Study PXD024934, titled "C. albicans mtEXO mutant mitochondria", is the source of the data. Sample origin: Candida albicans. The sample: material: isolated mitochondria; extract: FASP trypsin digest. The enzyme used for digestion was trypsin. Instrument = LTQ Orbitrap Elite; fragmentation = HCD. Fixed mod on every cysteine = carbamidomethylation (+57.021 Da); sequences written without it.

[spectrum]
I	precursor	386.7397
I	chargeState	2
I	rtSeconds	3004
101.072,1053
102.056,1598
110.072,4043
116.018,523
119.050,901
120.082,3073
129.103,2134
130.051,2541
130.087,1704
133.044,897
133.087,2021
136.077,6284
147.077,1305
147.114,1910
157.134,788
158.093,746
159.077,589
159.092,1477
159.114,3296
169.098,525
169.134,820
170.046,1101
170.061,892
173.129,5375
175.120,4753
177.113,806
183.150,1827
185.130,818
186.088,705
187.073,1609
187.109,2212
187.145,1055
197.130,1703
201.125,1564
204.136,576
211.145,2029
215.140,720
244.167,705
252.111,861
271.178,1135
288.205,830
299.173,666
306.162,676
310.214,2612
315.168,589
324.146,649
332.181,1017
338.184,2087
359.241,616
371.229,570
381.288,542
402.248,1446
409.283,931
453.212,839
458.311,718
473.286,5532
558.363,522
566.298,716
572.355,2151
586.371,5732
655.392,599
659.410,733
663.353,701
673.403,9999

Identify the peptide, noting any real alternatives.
{"VSLANIR": "very strong, 99%"}

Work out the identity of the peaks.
{"158.093": "y1-NH3+", "159.114": "a2+", "169.098": "b2-H2O+", "175.120": "y1+", "187.109": "b2+", "271.178": "y2-NH3+", "288.205": "y2+", "299.173": "int(LAN)", "371.229": "b4+", "402.248": "y3+", "473.286": "y4+", "586.371": "y5+", "655.392": "y6-H2O+", "673.403": "y6+"}

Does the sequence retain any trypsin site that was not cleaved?
It has none.